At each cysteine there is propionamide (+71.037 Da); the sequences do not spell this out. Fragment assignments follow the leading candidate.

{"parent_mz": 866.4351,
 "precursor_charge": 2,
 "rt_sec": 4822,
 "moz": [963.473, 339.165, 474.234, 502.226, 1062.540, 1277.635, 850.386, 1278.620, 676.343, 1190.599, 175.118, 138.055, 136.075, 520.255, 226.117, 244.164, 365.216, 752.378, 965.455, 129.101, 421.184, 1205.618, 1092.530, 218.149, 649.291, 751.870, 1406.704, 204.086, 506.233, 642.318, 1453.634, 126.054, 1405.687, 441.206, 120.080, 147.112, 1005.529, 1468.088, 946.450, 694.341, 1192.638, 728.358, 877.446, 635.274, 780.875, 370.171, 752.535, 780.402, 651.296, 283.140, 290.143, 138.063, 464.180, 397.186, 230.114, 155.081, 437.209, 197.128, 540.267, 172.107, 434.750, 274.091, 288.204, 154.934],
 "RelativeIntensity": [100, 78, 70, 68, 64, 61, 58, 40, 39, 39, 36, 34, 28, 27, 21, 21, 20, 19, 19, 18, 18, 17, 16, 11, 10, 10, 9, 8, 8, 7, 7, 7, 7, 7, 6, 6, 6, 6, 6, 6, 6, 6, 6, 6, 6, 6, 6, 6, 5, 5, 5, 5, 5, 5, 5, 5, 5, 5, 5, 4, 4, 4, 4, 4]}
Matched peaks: y8 = 963.473, y9 = 1062.540, y11 = 1277.635, y7 = 850.386, y6 = 676.343, y10 = 1190.599, y1 = 175.118, y4 = 520.255, int. PQ = 226.117, y3 = 421.184, y13^2+ = 751.870, y12 = 1405.687, int. PQSQ = 441.206, y8-NH3 = 946.450, y12-H2O^2+ = 694.341, int. GPQS = 370.171, int. GPQ = 283.140, y2 = 290.143, b3 = 230.114, b2-H2O = 155.081, b5-H2O = 437.209
Rank 1: TAGPQSQVLCGVVMDR (confidence 90%)
Mods: only the fixed ones | Molecular formula: C71H122N22O24S2 | Precursor error: +6.5 ppm | Backbone bonds with an ion: 12 of 15 | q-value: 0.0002 | Source protein: Alpha-adducin (ADD1, P35611) | Protein positions: 516-531 | Protein's organism: Homo sapiens | Neutral mass: 1730.856 Da | Order taken from the database: T1-G3, G11-V12

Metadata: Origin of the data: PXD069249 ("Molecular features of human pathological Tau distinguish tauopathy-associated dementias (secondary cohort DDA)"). organism=Homo sapiens. Sample details: material: brain tissue, Brodmann area 39; extract: sarkosyl-insoluble fraction; clinical group: corticobasal degeneration. The digest was prepared with trypsin. Instrument: Q Exactive HF, HCD.